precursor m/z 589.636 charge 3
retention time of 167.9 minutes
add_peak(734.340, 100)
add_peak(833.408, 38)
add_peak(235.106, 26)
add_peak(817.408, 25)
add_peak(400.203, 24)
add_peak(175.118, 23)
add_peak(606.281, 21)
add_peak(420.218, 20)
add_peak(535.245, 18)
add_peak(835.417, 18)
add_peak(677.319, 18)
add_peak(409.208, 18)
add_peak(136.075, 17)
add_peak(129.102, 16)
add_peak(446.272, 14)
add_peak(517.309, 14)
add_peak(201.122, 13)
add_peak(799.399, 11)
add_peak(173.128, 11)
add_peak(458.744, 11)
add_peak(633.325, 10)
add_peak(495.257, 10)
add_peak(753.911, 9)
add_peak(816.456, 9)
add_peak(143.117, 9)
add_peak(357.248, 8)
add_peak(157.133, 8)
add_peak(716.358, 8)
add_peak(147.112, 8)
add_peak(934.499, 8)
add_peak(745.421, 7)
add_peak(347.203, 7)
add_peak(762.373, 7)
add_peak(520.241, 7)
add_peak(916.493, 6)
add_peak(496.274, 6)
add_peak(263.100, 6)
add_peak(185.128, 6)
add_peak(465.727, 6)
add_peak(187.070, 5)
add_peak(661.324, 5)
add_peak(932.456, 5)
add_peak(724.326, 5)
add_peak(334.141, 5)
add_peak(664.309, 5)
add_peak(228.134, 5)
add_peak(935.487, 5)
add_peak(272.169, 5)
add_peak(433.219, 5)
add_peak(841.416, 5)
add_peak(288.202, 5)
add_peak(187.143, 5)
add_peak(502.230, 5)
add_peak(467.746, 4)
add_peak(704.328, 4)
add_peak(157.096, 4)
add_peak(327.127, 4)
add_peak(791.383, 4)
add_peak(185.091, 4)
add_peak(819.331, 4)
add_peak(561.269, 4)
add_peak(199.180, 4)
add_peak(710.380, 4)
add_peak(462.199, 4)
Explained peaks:
175.118	y1 +R
420.218	y4 +SAS
535.245	y5 +D
606.281	y6 +A
677.319	y7 +A
734.340	y8 +G
833.408	y9 +V
334.141	b2 +M[Oxidation]K[Carboxymethyl]
520.241	b4 +SV
633.325	b5 +I
835.417	b7 +TT
467.746	b8^2+ +V
502.230	b4-H2O
716.358	b6-H2O
817.408	b7-H2O
409.208	b7-H2O^2+
458.744	b8-H2O^2+
129.102	int(VG-CO)
157.096	int(VG)
173.128	int(TV-CO)
187.070	int(AD)
201.122	int(TV)
228.134	int(VGA)
Rank 1: M[Oxidation]K[Carboxymethyl]SVITTVVGAADSASR
Probability: 0.75
Alternative assignments: none
Measured neutral mass: 1765.886 Da

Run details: Conditions of this sample: organism: Synechococcus; treatment: cyanophage infection. The peptides come from proteins digested with trypsin. Instrument: Q Exactive; fragmentation: HCD.